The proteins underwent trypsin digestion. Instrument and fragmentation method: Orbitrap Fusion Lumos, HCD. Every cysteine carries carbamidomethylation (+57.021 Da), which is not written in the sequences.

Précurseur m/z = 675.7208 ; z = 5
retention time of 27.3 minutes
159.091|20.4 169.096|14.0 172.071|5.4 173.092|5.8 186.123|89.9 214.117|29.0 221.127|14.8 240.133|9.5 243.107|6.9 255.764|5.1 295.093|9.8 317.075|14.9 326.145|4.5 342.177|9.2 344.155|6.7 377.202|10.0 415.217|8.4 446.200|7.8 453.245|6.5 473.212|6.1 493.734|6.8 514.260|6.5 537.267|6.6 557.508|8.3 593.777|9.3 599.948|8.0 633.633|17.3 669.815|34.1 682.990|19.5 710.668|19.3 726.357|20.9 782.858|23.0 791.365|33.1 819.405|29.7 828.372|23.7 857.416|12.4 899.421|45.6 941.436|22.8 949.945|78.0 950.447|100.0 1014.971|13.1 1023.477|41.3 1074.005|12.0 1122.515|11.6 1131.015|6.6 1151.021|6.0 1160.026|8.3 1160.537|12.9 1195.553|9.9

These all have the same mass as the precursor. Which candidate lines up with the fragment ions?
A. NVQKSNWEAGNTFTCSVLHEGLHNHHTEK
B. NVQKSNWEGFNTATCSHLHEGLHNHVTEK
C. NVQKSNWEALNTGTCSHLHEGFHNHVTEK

A

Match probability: 0.99
Assigned peaks: 377.20 is y3 +TEK | 514.26 is y4 +H | 669.82 is y11 2+ | 726.36 is y12 2+ +L | 819.41 is y14 2+ +SV | 899.42 is y15 2+ +C | 599.95 is y15 3+ | 949.95 is y16 2+ +T | 633.63 is y16 3+ | 1023.48 is y17 2+ +F | 1074.01 is y18 2+ +T | 1131.02 is y19 2+ +N | 214.12 is b2 +NV | 342.18 is b3 +Q | 857.42 is b7 | 493.73 is b8 2+ +E | 941.44 is y16-NH3 2+ | 1014.97 is y17-NH3 2+ | 1122.52 is y19-NH3 2+ | 1151.02 is y20-NH3 2+ | 453.25 is b4-NH3 | 186.12 is a2 | 172.07 is int(GN) | 243.11 is int(AGN) | 344.16 is int(AGNT) | 159.09 is immonium W | 950.45 is y16 2+ isotope